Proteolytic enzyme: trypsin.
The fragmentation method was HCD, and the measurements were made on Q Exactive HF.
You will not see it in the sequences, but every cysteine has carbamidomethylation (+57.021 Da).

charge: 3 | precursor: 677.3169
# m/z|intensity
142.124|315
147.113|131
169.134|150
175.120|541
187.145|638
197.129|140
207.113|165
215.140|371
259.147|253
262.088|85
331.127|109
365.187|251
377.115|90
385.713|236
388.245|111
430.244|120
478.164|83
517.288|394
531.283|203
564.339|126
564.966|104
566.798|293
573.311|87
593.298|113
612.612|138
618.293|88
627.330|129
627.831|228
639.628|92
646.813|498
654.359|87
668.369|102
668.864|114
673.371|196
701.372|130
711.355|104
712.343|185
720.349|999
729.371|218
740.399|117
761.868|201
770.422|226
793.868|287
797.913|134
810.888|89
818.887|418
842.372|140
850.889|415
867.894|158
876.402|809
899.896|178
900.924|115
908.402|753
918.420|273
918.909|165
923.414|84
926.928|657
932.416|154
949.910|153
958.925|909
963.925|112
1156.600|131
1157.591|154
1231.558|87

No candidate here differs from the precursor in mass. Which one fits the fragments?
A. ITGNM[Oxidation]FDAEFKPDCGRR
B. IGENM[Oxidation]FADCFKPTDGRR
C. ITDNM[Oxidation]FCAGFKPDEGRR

Which one? C, ITDNM[Oxidation]FCAGFKPDEGRR.

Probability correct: 99%
Peak labels: 175.12 -> y1+, 187.15 -> a2+, 197.13 -> b2-H2O+, 215.14 -> b2+, 259.15 -> y4++, 262.09 -> internal NM[Oxidation], 331.13 -> internal TDN, 365.19 -> y6++, 377.12 -> internal DNM[Oxidation], 388.25 -> y3+, 430.24 -> internal GFKP, 478.16 -> internal TDNM[Oxidation], 517.29 -> y4+, 531.28 -> y9++, 566.80 -> y10++, 646.81 -> y11++, 711.36 -> y6-H2O+, 712.34 -> y6-NH3+, 720.35 -> y12++, 729.37 -> y6+, 761.87 -> y13-CH4SO++, 793.87 -> y13++, 818.89 -> y14-CH4SO++, 842.37 -> y14-NH3++, 850.89 -> y14++, 876.40 -> y15-CH4SO++, 899.90 -> y15-NH3++, 908.40 -> y15++, 926.93 -> y16-CH4SO++, 958.93 -> y16++